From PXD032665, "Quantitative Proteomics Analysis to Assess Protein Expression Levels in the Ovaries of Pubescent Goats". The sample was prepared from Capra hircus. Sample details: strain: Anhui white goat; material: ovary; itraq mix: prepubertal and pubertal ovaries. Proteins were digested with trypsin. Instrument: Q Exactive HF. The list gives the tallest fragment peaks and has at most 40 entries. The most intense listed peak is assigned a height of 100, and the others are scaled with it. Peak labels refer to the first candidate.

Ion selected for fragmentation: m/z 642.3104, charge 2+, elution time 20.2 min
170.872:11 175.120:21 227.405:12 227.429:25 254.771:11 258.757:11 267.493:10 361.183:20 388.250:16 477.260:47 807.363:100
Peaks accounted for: 807.363 (y7), 477.260 (b2), 175.120 (y1), 361.183 (y3)
Peptide call: [iTRAQ8plex]-GDPGYEGER, very likely
Calculated monoisotopic mass: 1282.6096 Da
Mass error: -2.6 ppm
Matched intensity: 66%
Species: Capra hircus
Residues whose order the peaks leave open: G1-D2, P3-E6, G7-E8